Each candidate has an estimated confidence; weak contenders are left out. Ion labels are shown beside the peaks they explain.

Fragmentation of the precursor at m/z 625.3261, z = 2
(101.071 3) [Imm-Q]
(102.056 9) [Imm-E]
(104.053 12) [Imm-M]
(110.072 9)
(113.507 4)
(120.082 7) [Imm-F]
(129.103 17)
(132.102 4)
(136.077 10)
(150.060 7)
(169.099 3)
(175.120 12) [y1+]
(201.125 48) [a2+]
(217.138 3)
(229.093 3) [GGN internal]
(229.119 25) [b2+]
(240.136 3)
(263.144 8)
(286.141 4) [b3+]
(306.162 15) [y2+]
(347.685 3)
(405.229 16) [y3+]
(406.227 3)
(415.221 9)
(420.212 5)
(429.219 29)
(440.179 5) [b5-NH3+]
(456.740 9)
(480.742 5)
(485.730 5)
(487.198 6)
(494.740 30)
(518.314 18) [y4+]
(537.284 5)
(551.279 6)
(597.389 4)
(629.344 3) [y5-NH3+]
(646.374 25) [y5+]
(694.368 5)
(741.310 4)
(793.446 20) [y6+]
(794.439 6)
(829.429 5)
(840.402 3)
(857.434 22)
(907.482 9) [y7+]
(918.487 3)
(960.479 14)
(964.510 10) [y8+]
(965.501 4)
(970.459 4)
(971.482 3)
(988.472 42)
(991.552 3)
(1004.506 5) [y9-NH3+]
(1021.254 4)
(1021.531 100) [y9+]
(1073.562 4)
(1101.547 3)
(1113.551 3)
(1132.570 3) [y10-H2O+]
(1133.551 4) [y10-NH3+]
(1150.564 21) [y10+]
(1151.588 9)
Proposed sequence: VEGGNFQLVMR (prob. 99%)
Mods: none
Elemental formula: C54H88N16O16S
Calculated mass: 1248.6285 Da
Mass error: +7.3 ppm
Share of listed intensity explained: 54%
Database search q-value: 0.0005
From protein: UPF0251 protein SAMN02745219_01049 (SAMN02745219_01049, A0A1M6DY21)
Observed mass: 1248.638 Da

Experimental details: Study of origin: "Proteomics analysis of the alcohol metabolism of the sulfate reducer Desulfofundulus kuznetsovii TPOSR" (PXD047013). organism=Desulfofundulus sp. TPOSR. The sample: strain: TPOSR (DSM 110707); genome: GCF_011393055.1; material: cells; time: mid-exponential phase. The proteins were cleaved with trypsin. MS2 spectra: HCD, acquired on Orbitrap Exploris 480.